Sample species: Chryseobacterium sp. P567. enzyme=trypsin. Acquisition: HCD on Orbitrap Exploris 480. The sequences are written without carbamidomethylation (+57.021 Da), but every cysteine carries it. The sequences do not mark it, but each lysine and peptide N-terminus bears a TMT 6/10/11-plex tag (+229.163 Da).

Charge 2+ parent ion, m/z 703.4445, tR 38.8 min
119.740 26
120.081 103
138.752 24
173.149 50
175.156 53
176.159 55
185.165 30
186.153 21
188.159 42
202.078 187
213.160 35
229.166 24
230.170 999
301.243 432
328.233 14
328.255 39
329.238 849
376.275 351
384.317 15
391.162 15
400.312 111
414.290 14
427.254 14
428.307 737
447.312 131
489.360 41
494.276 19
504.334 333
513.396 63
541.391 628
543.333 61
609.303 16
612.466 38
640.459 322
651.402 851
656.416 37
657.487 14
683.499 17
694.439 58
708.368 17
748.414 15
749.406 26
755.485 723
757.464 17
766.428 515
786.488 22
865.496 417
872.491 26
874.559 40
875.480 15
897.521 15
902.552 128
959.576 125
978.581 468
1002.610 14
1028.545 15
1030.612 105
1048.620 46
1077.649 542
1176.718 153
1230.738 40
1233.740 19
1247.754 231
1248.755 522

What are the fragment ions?
y1 +K at 376.275 | y2 +A at 447.312 | y3 +G at 504.334 | y4 +F at 651.402 | y5 +D at 766.428 | y6 +V at 865.496 | y7 +L at 978.581 | y8 +V at 1077.649 | b1 +V at 329.238 | b2 +V at 428.307 | b3 +L at 541.391 | b4 +V at 640.459 | b5 +D at 755.485 | b6 +F at 902.552 | b7 +G at 959.576 | b8 +A at 1030.612 | y5-18 at 748.414 | y5-17 at 749.406 | a1 at 301.243 | a2 at 400.312 | a3 at 513.396 | a4 at 612.466 | a6 at 874.559 | prec-18(2+) at 694.439 | int. VL-28 at 185.165 | int. VL at 213.160 | int. DFGA at 391.162 | int. VLVD at 427.254 | Imm-F at 120.081 | whole tag at 230.170

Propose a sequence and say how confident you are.
VVLVDFGAK
How sure: very strong, 99%
Alternative assignments: -